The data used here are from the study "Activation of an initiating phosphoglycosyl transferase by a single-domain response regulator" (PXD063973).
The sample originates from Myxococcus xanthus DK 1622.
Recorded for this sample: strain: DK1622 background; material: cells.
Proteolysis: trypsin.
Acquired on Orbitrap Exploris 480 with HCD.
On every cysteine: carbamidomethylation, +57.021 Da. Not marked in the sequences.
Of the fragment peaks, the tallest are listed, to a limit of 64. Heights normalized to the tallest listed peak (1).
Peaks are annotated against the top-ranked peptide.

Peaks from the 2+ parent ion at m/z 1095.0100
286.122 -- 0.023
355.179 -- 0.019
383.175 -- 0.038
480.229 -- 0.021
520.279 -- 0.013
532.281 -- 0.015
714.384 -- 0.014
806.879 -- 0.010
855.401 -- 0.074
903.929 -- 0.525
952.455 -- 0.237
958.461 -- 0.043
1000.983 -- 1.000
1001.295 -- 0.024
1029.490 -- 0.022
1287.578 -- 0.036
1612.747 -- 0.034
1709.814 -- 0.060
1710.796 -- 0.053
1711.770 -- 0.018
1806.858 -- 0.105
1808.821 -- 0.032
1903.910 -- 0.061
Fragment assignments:
- 1000.983: y19(2+)
- 903.929: y17(2+)
- 952.455: y18(2+)
- 1806.858: y17
- 855.401: y16(2+)
- 1903.910: y18
- 1709.814: y16
- 958.461: y9
- 383.175: b4
- 1287.578: y12
- 1612.747: y15
- 286.122: b3
- 1029.490: y10
- 480.229: b5
- 355.179: a4
- 532.281: y5
- 520.279: internal-PPPLD
- 806.879: y15(2+)
Hits:
1) GMPPPPPLDEEAPEAESAQAR [90%]
Calculated mass: 2188.0106 Da; Precursor mass error: -2.4 ppm; Intensity explained: 94%; Cleavages seen: 9 of 20; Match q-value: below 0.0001; From protein: Response regulator/GGDEF domain protein (MXAN_5340, Q1D1I3); Location: 179-199; Observed mass: 2188.005 Da